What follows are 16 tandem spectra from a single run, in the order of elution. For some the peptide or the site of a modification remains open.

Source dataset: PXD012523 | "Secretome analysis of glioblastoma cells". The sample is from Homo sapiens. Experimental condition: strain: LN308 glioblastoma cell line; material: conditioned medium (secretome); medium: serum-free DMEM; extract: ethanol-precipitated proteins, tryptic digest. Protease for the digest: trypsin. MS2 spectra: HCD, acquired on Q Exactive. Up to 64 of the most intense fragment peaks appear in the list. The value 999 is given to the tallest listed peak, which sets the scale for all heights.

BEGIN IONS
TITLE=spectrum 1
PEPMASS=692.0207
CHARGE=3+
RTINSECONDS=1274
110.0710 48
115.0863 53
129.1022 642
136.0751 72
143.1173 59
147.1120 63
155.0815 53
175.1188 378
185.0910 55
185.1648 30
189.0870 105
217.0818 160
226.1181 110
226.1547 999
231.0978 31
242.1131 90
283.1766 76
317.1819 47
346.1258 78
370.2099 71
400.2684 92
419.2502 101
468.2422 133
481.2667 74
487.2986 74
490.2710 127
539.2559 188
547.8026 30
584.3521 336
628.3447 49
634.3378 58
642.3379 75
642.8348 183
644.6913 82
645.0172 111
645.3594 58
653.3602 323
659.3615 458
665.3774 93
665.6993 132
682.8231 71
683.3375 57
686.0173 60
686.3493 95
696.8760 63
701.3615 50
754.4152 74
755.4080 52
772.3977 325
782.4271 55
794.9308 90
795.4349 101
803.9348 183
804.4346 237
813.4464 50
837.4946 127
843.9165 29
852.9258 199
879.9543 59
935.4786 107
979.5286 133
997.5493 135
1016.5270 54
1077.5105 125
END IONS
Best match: SGPKPFSAPKPQTS[Phospho]PSPKR
Confidence in the match: leaning
Runners-up: SGPKPFSAPKPQT[Phospho]SPSPKR, doubtful
Too few site-determining ions to place the modification firmly.
Annotation, taking the likeliest candidate:
155.0815: int GP
175.1188: y1+
185.0910: int PS
226.1181: int PQ
226.1547: int PK
242.1131: b3+
283.1766: int GPK
370.2099: b4+
400.2684: y3+
487.2986: y4+
490.2710: b10-H2O++
539.2559: y9++
547.8026: b11++
584.3521: y5+
628.3447: int PKPFSA
659.3615: precursor-H3PO4+++
686.0173: precursor-H2O+++
686.3493: precursor-NH3+++
701.3615: b7+
754.4152: y7-H3PO4+
755.4080: y14-H3PO4++
772.3977: b8+
803.9348: y15-H3PO4++
804.4346: y15-H3PO4++ isotope
843.9165: y15-H2O++
852.9258: y15++
979.5286: b10-H2O+
997.5493: b10+
1077.5105: y9+

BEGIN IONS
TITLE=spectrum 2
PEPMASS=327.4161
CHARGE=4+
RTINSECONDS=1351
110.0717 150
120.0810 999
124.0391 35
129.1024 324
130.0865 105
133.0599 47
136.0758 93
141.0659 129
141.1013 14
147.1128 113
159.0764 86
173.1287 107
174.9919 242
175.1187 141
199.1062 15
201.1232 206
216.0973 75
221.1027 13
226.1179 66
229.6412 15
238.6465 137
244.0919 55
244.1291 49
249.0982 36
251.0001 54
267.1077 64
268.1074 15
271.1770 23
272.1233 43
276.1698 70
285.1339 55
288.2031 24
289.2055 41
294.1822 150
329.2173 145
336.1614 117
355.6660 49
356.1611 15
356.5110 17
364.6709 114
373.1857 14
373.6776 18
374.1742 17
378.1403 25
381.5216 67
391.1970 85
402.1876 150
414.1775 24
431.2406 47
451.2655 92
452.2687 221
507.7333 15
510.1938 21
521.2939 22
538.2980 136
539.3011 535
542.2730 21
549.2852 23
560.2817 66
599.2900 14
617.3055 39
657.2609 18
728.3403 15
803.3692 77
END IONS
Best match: FKDLGE[Carbamidomethyl]EHFK
Confidence in the match: tentative
Runners-up: FKDLGEE[Carbamidomethyl]HFK, doubtful; FKDLGEEH[Carbamidomethyl]FK, doubtful
Too few site-determining ions to place the modification firmly.
Annotation, taking the likeliest candidate:
110.0717: imm(H)
120.0810: imm(F)
129.1024: y1-H2O+
130.0865: y1-NH3+
147.1128: y1+
244.1291: b4-NH3++
276.1698: b2+
294.1822: y2+
364.6709: y5-H2O++
373.1857: b3-H2O+
373.6776: y5++
374.1742: b3-NH3+
391.1970: b3+
402.1876: y6++
414.1775: int EHF
431.2406: y3+
507.7333: y8-NH3++
510.1938: int GE[Carbamidomethyl]EH
542.2730: y4-H2O+
560.2817: y4+
728.3403: y5-H2O+
803.3692: y6+

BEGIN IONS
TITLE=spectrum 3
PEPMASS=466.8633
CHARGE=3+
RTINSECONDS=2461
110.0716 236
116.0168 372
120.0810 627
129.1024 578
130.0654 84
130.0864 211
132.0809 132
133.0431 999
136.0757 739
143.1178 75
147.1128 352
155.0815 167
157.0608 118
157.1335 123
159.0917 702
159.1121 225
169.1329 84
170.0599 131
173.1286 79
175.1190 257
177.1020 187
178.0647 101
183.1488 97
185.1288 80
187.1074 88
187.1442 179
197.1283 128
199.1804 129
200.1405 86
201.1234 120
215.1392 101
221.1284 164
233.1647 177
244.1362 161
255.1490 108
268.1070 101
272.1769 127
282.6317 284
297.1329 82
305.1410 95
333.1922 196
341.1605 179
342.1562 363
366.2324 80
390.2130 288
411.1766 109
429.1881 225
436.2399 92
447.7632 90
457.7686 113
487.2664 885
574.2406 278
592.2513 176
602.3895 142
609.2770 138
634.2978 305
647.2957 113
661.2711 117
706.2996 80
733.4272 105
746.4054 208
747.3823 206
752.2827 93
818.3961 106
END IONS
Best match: [Carbamidomethyl]-FHSYC[Carbamidomethyl]C[Carbamidomethyl]PGWK
Confidence in the match: tentative
Runners-up: FH[Carbamidomethyl]SYC[Carbamidomethyl]C[Carbamidomethyl]PGWK, doubtful
Too few site-determining ions to place the modification firmly.
Annotation, taking the likeliest candidate:
110.0716: imm(H)
120.0810: imm(F)
129.1024: y1-H2O+
130.0864: y1-NH3+
133.0431: imm(C(cam))
136.0757: imm(Y)
147.1128: y1+
155.0815: int PG
159.0917: imm(W)
177.1020: a1+
244.1362: y4++
333.1922: y2+
341.1605: int PGW
342.1562: b2+
390.2130: y3+
411.1766: b3-H2O+
429.1881: b3+
487.2664: y4+
574.2406: b4-H2O+
592.2513: b4+
647.2957: y5+
752.2827: b5+

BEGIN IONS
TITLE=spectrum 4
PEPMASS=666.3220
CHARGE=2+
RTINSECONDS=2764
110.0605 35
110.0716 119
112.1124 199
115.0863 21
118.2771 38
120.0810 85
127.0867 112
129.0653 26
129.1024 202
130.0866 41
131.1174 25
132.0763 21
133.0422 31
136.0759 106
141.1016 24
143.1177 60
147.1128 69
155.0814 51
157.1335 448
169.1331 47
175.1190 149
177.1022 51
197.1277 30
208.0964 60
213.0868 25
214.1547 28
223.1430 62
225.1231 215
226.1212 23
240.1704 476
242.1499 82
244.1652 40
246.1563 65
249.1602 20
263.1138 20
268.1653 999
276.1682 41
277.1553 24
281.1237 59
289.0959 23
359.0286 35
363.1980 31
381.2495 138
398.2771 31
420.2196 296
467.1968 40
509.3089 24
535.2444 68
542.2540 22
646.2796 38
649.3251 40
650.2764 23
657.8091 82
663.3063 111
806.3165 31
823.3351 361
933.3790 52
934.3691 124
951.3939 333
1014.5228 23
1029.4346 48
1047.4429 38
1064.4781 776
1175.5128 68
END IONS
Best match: [Delta:H(2)C(2)]-IQLQC[Carbamidomethyl]QDGSTR
Confidence in the match: fairly confident
Precursor error: -0.4 ppm
Annotation:
112.1124: a1+
133.0422: imm(C(cam))
175.1190: y1+
214.1547: int QL-CO
240.1704: a2+
242.1499: int QL
268.1653: b2+
276.1682: y2+
289.0959: int QC[Carbamidomethyl]
363.1980: y3+
381.2495: b3+
420.2196: y4+
467.1968: y8-H2O++
509.3089: b4+
535.2444: y5+
646.2796: y6-NH3+
657.8091: precursor-NH3++
663.3063: y6+
806.3165: y7-NH3+
823.3351: y7+
933.3790: y8-H2O+
934.3691: y8-NH3+
951.3939: y8+
1047.4429: y9-NH3+
1064.4781: y9+
1175.5128: y10-NH3+

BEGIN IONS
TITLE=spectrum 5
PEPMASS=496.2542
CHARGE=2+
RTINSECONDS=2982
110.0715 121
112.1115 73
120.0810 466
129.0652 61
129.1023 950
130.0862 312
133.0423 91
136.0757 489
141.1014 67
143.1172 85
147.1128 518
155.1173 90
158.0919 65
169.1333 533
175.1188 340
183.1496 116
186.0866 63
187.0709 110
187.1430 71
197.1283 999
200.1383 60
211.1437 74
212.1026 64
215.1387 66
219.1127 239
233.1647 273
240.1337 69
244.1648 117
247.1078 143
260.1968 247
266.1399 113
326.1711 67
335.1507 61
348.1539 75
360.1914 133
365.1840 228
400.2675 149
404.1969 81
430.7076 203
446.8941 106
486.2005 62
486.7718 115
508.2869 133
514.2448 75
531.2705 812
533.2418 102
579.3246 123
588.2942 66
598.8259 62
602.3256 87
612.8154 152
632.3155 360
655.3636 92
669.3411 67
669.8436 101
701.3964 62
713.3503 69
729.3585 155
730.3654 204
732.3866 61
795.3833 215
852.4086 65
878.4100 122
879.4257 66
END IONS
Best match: [Delta:H(2)C(2)]-LGYTPVC[Carbamidomethyl]R
Confidence in the match: fairly confident
Precursor error: -1.9 ppm
Annotation:
112.1115: a1+
133.0423: imm(C(cam))
136.0757: imm(Y)
158.0919: y1-NH3+
169.1333: a2+
175.1188: y1+
197.1283: b2+
266.1399: y4++
335.1507: y2+
360.1914: b3+
514.2448: y4-NH3+
531.2705: y4+
632.3155: y5+
795.3833: y6+
852.4086: y7+

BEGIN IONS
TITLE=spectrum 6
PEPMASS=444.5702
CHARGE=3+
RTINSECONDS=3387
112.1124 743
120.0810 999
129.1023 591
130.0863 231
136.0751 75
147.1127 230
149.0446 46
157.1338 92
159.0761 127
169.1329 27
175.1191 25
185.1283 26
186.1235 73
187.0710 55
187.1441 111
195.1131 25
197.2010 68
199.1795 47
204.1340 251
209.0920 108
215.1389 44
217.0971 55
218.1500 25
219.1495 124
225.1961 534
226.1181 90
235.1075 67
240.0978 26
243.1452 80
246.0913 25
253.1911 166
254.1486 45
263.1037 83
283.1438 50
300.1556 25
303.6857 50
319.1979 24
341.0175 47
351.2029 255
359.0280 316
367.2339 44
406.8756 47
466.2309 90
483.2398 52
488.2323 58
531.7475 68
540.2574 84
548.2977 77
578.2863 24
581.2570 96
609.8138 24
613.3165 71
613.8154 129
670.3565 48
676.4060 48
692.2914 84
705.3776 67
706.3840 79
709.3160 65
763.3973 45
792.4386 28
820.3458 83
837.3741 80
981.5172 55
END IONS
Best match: [Delta:H(2)C(2)]-ILNKQQDDFGK
Confidence in the match: leaning
Annotation:
112.1124: a1+
120.0810: imm(F)
129.1023: y1-H2O+
130.0863: y1-NH3+
147.1127: y1+
186.1235: y2-H2O+
204.1340: y2+
225.1961: a2+
235.1075: int DF-CO
243.1452: int NK
253.1911: b2+
263.1037: int DF
303.6857: b5-NH3++
351.2029: y3+
367.2339: b3+
466.2309: y4+
483.2398: y8++
531.7475: y9-NH3++
540.2574: y9++
581.2570: y5+
692.2914: y6-NH3+
709.3160: y6+
820.3458: y7-NH3+
837.3741: y7+

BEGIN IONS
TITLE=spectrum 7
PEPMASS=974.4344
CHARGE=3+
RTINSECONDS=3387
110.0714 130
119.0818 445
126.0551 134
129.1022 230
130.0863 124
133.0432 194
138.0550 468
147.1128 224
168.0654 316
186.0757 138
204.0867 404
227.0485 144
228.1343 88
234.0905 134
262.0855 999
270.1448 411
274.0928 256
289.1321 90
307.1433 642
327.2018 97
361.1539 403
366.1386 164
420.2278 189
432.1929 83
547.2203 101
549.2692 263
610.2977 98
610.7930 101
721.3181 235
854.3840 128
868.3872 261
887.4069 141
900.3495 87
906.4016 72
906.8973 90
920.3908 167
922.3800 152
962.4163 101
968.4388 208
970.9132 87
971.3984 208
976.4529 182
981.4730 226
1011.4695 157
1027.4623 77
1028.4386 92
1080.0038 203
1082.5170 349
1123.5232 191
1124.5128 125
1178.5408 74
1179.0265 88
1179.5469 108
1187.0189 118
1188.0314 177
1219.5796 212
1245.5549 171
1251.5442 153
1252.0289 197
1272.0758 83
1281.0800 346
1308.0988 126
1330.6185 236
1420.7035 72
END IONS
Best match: TC[Carbamidomethyl]VADESHAGC[Carbamidomethyl]EK[Carbamidomethyl]SLHTLFGDELC[Carbamidomethyl]K
Confidence in the match: tentative
Runners-up: TC[Carbamidomethyl]VADESHAGC[Carbamidomethyl]E[Carbamidomethyl]KSLHTLFGDELC[Carbamidomethyl]K, doubtful
Too few site-determining ions to place the modification firmly.
Annotation, taking the likeliest candidate:
110.0714: imm(H)
129.1022: y1-H2O+
130.0863: y1-NH3+
133.0432: imm(C(cam))
147.1128: y1+
234.0905: a2+
262.0855: b2+
289.1321: y2-H2O+
307.1433: y2+
361.1539: b3+
420.2278: y3+
432.1929: b4+
547.2203: b5+
549.2692: y4+
610.2977: y10++
721.3181: y6+
854.3840: y22+++
868.3872: y7+
887.4069: y23+++
900.3495: b8+
920.3908: b16++
968.4388: precursor-H2O+++
970.9132: b17++
971.3984: b9+
981.4730: y8+
1011.4695: y17++
1027.4623: b18++
1080.0038: y18++
1082.5170: y9+
1123.5232: y19++
1179.0265: y20-H2O++
1187.0189: b21++
1188.0314: y20++
1219.5796: y10+
1245.5549: y21++
1251.5442: b22++
1272.0758: y22-H2O++
1281.0800: y22++
1330.6185: y23++

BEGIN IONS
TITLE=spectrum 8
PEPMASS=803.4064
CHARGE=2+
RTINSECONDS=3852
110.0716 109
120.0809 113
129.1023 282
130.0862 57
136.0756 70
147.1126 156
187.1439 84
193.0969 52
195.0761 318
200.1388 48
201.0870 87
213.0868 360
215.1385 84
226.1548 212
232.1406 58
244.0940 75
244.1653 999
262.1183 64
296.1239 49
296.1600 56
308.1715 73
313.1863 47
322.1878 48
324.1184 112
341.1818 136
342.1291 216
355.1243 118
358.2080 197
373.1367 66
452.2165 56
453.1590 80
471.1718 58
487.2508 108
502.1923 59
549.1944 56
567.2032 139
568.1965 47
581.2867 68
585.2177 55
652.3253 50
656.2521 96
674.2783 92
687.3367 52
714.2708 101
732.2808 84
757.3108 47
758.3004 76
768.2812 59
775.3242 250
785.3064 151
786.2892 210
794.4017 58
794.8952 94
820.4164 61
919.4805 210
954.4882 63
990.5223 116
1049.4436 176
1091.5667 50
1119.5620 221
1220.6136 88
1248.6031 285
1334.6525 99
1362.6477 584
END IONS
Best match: C[Pyro-carbamidomethyl]LPARAPAVAEENPK
Confidence in the match: leaning
Annotation:
129.1023: y1-H2O+
130.0862: y1-NH3+
147.1126: y1+
201.0870: int AE
226.1548: y2-H2O+
244.0940: int EN
244.1653: y2+
341.1818: y3-NH3+
355.1243: int EEN-H2O
358.2080: y3+
373.1367: int EEN
487.2508: y4+
581.2867: b5+
652.3253: b6+
687.3367: y6+
794.4017: precursor-H2O++
794.8952: precursor-NH3++
820.4164: b8+
919.4805: b9+
954.4882: y9+
990.5223: b10+
1091.5667: a11+
1119.5620: b11+
1220.6136: a12+
1248.6031: b12+
1334.6525: a13+
1362.6477: b13+

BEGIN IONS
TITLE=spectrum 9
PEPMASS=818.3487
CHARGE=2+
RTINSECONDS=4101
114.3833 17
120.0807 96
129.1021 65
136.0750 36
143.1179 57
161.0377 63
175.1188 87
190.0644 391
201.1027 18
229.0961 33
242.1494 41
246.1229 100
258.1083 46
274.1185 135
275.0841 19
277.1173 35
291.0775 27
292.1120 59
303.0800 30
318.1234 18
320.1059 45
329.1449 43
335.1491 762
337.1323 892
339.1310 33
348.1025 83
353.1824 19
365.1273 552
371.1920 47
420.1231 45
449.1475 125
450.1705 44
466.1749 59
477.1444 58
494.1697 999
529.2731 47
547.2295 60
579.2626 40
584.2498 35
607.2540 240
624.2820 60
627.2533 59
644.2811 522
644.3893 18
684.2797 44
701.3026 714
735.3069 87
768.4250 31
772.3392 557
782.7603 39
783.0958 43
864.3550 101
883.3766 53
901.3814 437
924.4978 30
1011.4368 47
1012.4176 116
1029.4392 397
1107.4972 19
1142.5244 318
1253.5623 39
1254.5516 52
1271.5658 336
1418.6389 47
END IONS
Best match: [Carbamidomethyl]-C[Carbamidomethyl]FELQEAGPPDC[Carbamidomethyl]R
Confidence in the match: leaning
Annotation:
120.0807: imm(F)
175.1188: y1+
190.0644: a1+
242.1494: int LQ
258.1083: int QE
277.1173: int FE
318.1234: y2-NH3+
329.1449: int QEA
335.1491: y2+
337.1323: a2+
353.1824: int ELQ-H2O
365.1273: b2+
371.1920: int ELQ
466.1749: a3+
494.1697: b3+
547.2295: y4+
579.2626: a4+
607.2540: b4+
627.2533: y5-NH3+
644.2811: y5+
684.2797: y6-NH3+
701.3026: y6+
735.3069: b5+
772.3392: y7+
864.3550: b6+
883.3766: y8-H2O+
901.3814: y8+
1011.4368: y9-H2O+
1012.4176: y9-NH3+
1029.4392: y9+
1142.5244: y10+
1253.5623: y11-H2O+
1271.5658: y11+
1418.6389: y12+

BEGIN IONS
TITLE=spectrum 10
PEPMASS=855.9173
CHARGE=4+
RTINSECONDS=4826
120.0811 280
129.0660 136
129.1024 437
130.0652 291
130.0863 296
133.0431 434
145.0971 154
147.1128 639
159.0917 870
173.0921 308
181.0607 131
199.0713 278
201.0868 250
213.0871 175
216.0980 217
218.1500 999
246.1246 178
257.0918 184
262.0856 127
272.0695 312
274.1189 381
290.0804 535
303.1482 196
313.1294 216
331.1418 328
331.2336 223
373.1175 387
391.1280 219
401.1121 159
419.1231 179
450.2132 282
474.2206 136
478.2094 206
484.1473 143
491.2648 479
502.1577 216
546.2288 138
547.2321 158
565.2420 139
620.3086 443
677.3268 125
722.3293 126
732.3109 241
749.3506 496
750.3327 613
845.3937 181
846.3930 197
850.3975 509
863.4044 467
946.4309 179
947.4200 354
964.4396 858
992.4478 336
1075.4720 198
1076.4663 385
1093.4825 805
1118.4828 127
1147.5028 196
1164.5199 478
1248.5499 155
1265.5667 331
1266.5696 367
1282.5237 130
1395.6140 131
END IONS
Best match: no peptide assigned

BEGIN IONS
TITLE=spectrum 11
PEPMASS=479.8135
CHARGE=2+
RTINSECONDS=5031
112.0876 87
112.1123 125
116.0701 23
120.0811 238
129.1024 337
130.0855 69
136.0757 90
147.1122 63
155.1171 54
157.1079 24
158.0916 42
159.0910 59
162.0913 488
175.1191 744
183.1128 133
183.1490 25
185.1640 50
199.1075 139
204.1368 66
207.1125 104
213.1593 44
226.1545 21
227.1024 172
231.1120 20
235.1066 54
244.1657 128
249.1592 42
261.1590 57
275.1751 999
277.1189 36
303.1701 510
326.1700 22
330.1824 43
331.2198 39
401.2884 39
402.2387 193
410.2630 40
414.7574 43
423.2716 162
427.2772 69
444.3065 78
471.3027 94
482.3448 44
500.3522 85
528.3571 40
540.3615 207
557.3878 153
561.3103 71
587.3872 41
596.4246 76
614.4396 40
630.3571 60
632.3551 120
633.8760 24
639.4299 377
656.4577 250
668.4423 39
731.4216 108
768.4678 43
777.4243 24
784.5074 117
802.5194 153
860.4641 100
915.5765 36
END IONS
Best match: [Delta:H(2)C(2)]-IYVLLRR
Confidence in the match: leaning
Annotation:
112.0876: imm(R-NH3)
112.1123: a1+
136.0757: imm(Y)
157.1079: y1-H2O+
158.0916: y1-NH3+
175.1191: y1+
185.1640: int VL-CO
213.1593: int VL
275.1751: a2+
303.1701: b2+
331.2198: y2+
402.2387: b3+
410.2630: y6++
427.2772: y3-NH3+
444.3065: y3+
471.3027: precursor-NH3++
482.3448: int VLLR
540.3615: y4-NH3+
557.3878: y4+
639.4299: y5-NH3+
656.4577: y5+
784.5074: b6+

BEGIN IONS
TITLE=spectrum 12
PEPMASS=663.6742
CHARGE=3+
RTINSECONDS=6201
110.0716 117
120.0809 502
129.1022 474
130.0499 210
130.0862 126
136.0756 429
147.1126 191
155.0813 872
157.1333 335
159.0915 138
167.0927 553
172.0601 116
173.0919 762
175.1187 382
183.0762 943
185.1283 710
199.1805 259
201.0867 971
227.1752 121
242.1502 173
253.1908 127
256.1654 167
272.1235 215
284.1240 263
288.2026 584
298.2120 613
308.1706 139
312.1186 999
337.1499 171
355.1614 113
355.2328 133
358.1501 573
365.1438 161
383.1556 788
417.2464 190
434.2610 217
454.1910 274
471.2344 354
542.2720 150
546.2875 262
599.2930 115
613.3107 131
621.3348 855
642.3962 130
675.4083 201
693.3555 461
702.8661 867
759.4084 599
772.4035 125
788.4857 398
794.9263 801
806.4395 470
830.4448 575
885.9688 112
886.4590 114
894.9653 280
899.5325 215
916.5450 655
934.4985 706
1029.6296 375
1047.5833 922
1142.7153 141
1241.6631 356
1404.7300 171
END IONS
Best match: EAEAAIYH[Carbamidomethyl]LQLFEELR
Confidence in the match: fairly confident
Chemical formula: C90H137N23O28
Precursor error: +0.2 ppm
Annotation:
110.0716: imm(H)
120.0809: imm(F)
136.0756: imm(Y)
157.1333: int AI-CO
173.0919: a2+
175.1187: y1+
183.0762: b2-H2O+
185.1283: int AI
201.0867: b2+
242.1502: int LQ
256.1654: int AAI
272.1235: int AEA
288.2026: y2+
308.1706: int H[Carbamidomethyl]L
312.1186: b3-H2O+
355.2328: int LQL
358.1501: int YH[Carbamidomethyl]
383.1556: b4-H2O+
417.2464: y3+
454.1910: b5-H2O+
471.2344: int IYH[Carbamidomethyl]
542.2720: int AIYH[Carbamidomethyl]
546.2875: y4+
599.2930: int YH[Carbamidomethyl]LQ
621.3348: y9++
693.3555: y5+
702.8661: y10++
759.4084: y11++
794.9263: y12++
806.4395: y6+
830.4448: y13++
885.9688: y14-H2O++
886.4590: y14-NH3++
894.9653: y14++
934.4985: y7+
1047.5833: y8+
1241.6631: y9+
1404.7300: y10+

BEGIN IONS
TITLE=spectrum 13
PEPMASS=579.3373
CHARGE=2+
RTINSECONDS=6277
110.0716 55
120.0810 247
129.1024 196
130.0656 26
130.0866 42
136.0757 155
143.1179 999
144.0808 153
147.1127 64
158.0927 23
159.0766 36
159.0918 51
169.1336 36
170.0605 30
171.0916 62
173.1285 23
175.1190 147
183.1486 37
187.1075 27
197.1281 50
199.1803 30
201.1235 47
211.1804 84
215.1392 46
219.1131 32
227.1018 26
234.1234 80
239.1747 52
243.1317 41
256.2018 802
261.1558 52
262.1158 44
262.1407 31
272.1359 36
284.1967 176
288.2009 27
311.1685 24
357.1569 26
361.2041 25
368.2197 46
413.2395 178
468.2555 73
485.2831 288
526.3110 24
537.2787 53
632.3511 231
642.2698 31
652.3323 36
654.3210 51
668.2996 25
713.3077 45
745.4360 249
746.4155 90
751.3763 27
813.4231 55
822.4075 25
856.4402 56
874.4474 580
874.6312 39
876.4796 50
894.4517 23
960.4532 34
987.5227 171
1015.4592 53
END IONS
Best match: [Carbamidomethyl]-LLELFPVNR
Confidence in the match: leaning
Annotation:
120.0810: imm(F)
143.1179: a1+
158.0927: y1-NH3+
169.1336: int PV-CO
175.1190: y1+
197.1281: int PV
215.1392: int LE-CO
243.1317: int LE
256.2018: a2+
272.1359: y2-NH3+
284.1967: b2+
311.1685: int PVN
413.2395: b3+
468.2555: y4-NH3+
485.2831: y4+
632.3511: y5+
745.4360: y6+

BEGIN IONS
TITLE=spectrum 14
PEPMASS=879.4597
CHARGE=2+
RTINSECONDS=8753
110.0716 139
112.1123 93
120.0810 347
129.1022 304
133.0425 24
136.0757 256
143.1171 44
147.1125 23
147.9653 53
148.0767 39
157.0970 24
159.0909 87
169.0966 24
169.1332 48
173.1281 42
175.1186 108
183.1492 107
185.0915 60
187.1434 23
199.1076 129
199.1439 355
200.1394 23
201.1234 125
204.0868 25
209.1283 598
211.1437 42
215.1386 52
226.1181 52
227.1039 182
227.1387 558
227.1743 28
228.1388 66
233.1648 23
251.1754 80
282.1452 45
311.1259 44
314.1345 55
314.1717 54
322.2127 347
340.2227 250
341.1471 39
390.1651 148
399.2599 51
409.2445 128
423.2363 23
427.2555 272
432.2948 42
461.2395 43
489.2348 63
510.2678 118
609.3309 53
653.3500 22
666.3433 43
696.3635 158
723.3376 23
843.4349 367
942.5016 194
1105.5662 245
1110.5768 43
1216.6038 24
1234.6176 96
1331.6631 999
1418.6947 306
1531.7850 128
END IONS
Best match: [Delta:H(2)C(2)]-ISLSPEYVFSVSTFR
Confidence in the match: fairly confident
Precursor error: +0.7 ppm
Annotation:
112.1123: a1+
120.0810: imm(F)
136.0757: imm(Y)
157.0970: int SP-CO
173.1281: int SL-CO
175.1186: y1+
185.0915: int SP
199.1076: int PE-CO
199.1439: a2+
201.1234: int SL
209.1283: b2-H2O+
227.1039: int PE
227.1387: b2+
314.1345: int SPE
322.2127: b3-H2O+
340.2227: b3+
390.1651: int PEY
399.2599: a4+
409.2445: b4-H2O+
423.2363: y3+
427.2555: b4+
489.2348: int PEYV
510.2678: y4+
609.3309: y5+
653.3500: b6+
696.3635: y6+
723.3376: int PEYVFS
843.4349: y7+
942.5016: y8+
1105.5662: y9+
1216.6038: y10-H2O+
1234.6176: y10+
1331.6631: y11+
1418.6947: y12+
1531.7850: y13+

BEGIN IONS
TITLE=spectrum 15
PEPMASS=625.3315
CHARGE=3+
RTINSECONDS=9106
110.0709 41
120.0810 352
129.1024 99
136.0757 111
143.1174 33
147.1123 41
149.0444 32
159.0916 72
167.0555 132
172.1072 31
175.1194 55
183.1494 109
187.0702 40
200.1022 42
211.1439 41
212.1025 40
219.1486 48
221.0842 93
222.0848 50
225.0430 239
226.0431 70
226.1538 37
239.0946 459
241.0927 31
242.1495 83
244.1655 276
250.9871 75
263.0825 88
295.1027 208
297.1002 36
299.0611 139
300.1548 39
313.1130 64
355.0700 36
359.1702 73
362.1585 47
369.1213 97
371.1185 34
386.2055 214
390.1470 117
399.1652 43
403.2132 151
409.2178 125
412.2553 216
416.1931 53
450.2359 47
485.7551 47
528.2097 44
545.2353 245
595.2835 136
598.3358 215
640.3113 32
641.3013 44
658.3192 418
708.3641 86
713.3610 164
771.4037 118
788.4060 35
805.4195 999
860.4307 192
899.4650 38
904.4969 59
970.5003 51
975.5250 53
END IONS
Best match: [Delta:H(2)C(2)]-QGFGELLQAVPLADSFR
Confidence in the match: fairly confident
Precursor error: -0.4 ppm
Annotation:
120.0810: imm(F)
172.1072: int QA-CO
175.1194: y1+
183.1494: int PL-CO
187.0702: int GE
200.1022: int QA
211.1439: int PL
212.1025: b2+
242.1495: int LQ
300.1548: int GEL
359.1702: b3+
399.1652: b4-NH3+
403.2132: y7++
409.2178: y3+
412.2553: int LQAV
416.1931: b4+
528.2097: b5-NH3+
545.2353: b5+
595.2835: y5+
640.3113: b6-H2O+
658.3192: b6+
708.3641: y6+
771.4037: b7+
805.4195: y7+
899.4650: b8+
904.4969: y8+
970.5003: b9+
975.5250: y9+

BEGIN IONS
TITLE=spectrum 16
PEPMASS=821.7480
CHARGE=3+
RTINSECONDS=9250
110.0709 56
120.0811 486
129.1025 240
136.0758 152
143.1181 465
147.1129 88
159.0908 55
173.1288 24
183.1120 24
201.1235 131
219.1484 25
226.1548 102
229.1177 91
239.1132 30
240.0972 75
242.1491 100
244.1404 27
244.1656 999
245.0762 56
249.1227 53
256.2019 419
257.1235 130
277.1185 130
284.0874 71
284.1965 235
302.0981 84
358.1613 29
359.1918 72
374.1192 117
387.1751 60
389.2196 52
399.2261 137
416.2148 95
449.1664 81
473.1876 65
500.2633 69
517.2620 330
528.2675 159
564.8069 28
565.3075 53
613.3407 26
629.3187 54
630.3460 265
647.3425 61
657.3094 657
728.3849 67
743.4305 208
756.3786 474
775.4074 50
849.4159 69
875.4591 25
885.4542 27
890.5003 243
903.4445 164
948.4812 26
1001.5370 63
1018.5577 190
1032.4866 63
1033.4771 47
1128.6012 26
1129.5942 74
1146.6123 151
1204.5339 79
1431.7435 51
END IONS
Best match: [Carbamidomethyl]-ILDEEVFEGDIQQFLITGDPK
Confidence in the match: leaning
Annotation:
120.0811: imm(F)
129.1025: y1-H2O+
143.1181: a1+
147.1129: y1+
201.1235: int LD-CO
226.1548: y2-H2O+
229.1177: int LD
242.1491: int IQ
244.1656: y2+
245.0762: int DE
249.1227: int FE-CO
256.2019: a2+
257.1235: int QQ
277.1185: int FE
284.0874: int EGD-H2O
284.1965: b2+
302.0981: int EGD
358.1613: int LDE
359.1918: y3+
374.1192: int DEE
389.2196: int QFL
399.2261: b3+
416.2148: y4+
449.1664: int FEGD
473.1876: int DEEV
517.2620: y5+
528.2675: b4+
564.8069: y10-H2O++
629.3187: a5+
630.3460: y6+
657.3094: b5+
728.3849: a6+
743.4305: y7+
756.3786: b6+
890.5003: y8+
903.4445: b7+
1001.5370: y9-NH3+
1018.5577: y9+
1032.4866: b8+
1128.6012: y10-H2O+
1129.5942: y10-NH3+
1146.6123: y10+
1204.5339: b10+
1431.7435: y13+